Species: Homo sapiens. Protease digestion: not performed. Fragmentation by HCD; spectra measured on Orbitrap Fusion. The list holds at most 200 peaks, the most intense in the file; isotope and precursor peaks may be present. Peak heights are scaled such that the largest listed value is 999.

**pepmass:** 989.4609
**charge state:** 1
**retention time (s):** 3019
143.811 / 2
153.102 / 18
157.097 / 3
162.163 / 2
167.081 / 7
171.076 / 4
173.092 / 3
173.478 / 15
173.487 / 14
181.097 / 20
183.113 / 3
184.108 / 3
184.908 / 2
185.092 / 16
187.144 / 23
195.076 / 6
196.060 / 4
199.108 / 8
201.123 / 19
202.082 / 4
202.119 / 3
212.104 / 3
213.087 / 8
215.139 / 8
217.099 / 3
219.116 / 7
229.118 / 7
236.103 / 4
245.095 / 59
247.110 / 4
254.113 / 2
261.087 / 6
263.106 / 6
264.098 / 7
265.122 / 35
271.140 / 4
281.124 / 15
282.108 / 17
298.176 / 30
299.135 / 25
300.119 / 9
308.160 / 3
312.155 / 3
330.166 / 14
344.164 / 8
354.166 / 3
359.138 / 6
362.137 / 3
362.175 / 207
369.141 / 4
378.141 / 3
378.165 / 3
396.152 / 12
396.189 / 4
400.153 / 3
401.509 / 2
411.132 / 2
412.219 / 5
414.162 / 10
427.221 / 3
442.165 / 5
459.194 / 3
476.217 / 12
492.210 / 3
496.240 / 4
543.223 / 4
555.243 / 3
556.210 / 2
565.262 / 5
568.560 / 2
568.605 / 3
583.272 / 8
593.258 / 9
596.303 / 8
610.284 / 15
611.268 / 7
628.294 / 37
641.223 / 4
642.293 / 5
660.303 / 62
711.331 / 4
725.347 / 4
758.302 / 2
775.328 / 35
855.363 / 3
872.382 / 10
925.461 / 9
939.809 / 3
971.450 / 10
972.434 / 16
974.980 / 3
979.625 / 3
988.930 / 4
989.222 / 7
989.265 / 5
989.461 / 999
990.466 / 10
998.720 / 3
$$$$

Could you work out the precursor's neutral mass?
The expression (m/z − 1.00728) × 1 evaluates to 988.454 Da.

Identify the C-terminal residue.
V, valine.

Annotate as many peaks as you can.
265.122 y2 +M[+15.9949]V, 362.175 y3 +P, 476.217 y4 +N, 660.303 y6 +PS, 775.328 y7 +D, 215.139 b2 +TI, 330.166 b3 +D, 427.221 b4 +P, 628.294 b6 +SN, 725.347 b7 +P, 872.382 b8 +M[+15.9949], 201.123 y2-CH4SO, 247.110 y2-H2O, 298.176 y3-CH4SO, 344.164 y3-H2O, 412.219 y4-CH4SO, 459.194 y4-NH3, 596.303 y6-CH4SO, 642.293 y6-H2O, 711.331 y7-CH4SO, 758.302 y7-NH3, 496.240 b5-H2O, 610.284 b6-H2O, 611.268 b6-NH3, 855.363 b8-NH3, 187.144 a2, 925.461 parent-CH4SO, 971.450 parent-H2O, 972.434 parent-NH3, 989.461 parent, 157.097 int(PS-CO), 167.081 int(PS-H2O), 184.108 int(NP-CO), 185.092 int(PS), 202.082 int(SN), 212.104 int(NP), 213.087 int(DP), 217.099 int(PM[+15.9949]-CO), 229.118 int(ID), 245.095 int(PM[+15.9949]), 281.124 int(PSN-H2O), 282.108 int(DPS-H2O), 299.135 int(PSN), 300.119 int(DPS), 359.138 int(NPM[+15.9949]), 396.189 int(PSNP), 414.162 int(DPSN), 543.223 int(PSNPM[+15.9949]), 990.466 parent+i

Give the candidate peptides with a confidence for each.
TIDPSNPM[+15.9949]V, 99%

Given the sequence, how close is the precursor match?
The m/z calculates to 989.4608, so the error is +0.1 ppm.

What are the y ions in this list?
y2, y3, y4, y6 and y7.

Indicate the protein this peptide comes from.
RNA polymerase-associated protein CTR9 homolog (CTR9, Q6PD62), residues 263 to 271.